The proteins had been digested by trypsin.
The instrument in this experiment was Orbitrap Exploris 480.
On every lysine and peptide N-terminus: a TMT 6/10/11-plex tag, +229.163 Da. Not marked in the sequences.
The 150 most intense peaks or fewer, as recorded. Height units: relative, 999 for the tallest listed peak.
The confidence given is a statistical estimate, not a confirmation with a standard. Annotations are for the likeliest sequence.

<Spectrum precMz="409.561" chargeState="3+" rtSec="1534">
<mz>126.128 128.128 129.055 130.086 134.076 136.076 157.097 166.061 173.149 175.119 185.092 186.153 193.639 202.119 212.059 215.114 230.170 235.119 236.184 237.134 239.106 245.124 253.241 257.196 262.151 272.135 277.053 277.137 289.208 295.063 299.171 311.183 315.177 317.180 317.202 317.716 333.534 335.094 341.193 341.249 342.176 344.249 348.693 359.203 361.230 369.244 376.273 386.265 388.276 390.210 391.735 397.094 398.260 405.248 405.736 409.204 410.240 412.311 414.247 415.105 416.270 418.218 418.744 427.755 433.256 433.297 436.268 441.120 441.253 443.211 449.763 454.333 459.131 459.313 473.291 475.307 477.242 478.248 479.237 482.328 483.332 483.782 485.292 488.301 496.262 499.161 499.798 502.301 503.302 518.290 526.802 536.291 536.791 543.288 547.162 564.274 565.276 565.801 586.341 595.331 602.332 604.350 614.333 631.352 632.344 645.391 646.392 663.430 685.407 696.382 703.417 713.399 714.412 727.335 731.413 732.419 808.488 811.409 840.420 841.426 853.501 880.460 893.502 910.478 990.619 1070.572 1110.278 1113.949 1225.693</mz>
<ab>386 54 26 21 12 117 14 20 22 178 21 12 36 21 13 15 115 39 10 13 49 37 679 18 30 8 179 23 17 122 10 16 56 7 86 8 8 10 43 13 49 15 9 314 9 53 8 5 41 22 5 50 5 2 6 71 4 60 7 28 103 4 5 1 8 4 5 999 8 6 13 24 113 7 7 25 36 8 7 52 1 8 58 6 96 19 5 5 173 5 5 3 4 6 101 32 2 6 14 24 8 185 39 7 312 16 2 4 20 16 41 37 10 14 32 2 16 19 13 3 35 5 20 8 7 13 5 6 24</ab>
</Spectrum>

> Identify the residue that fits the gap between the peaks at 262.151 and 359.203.
The peaks are 97.052 apart, matching proline (P) with residue mass 97.053.

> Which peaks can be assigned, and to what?
175.119 = y1, 262.151 = y2, 359.203 = y3, 496.262 = y4, 595.331 = y5, 811.409 = y7, 910.478 = y8, 317.202 = b1, 416.270 = b2, 503.302 = b3, 632.344 = b4, 731.413 = b5, 245.124 = y2-NH3, 341.193 = y3-H2O, 342.176 = y3-NH3, 478.248 = y4-H2O, 479.237 = y4-NH3, 398.260 = b2-H2O, 485.292 = b3-H2O, 614.333 = b4-H2O, 713.399 = b5-H2O, 289.208 = a1, 388.276 = a2, 475.307 = a3, 604.350 = a4, 703.417 = a5, 230.170 = intact tag, 126.128 = tag reporter, 128.128 = tag reporter, 732.419 = b5 isotope

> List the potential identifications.
SVSEVHPSR
Estimated confidence: 99%

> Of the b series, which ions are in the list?
b1, b2, b3, b4 and b5.

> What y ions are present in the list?
y1, y2, y3, y4, y5, y7 and y8.

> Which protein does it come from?
Signal transducer and activator of transcription 1-alpha/beta (STAT1, P42224), residues 708 to 716.